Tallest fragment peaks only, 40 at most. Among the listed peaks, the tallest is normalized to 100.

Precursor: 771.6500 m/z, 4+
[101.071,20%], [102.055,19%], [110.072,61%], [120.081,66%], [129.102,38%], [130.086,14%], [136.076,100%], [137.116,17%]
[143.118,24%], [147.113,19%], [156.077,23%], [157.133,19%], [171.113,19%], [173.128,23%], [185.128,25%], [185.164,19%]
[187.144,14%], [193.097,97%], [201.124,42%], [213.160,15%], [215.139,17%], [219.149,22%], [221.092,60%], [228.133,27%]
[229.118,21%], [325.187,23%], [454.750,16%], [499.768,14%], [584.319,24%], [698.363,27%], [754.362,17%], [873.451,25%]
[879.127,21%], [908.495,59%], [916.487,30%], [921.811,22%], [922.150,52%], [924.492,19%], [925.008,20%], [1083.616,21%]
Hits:
- GYVEEATLEDKPSQ[Deamidated]TTHIVFVVHGIGQK | very weak
- GYVEEATLEDKPSQTTHIVFVVHGIGQ[Deamidated]K | very weak
- GYVEEATLEDKPSQTTHIVFVVHGIGQK at M+1 | very weak
Measured neutral mass: 3082.571 Da
Ions assigned (first sequence): 101.071: immonium Q, 102.055: immonium E, 110.072: immonium H, 120.081: immonium F, 129.102: y1-H2O, 130.086: y1-NH3, 136.076: immonium Y, 143.118: int(GI-CO), 147.113: y1, 171.113: int(GI), 185.164: int(IV-CO), 187.144: int(TL-CO), 193.097: a2, 201.124: int(VE-CO), 213.160: int(IV), 215.139: int(TL), 221.092: b2, 228.133: int(GIG), 229.118: int(VE), 879.127: y24+++, 916.487: y17-NH3++, 922.150: y25+++, 925.008: y17++, 1083.616: y10

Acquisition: Species: Homo sapiens. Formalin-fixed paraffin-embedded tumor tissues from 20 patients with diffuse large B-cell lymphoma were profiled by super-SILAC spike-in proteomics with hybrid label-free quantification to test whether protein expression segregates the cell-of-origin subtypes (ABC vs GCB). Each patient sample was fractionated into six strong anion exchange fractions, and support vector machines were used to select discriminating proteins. Sample conditions: material: formalin-fixed paraffin-embedded tumor tissue; clinical group: diffuse large B-cell lymphoma; mixed: patient tumor and super-SILAC cell line standard; extract: tryptic peptides, strong anion exchange fractionation. The protein sample was treated with trypsin for digestion. Fragmentation mode: HCD.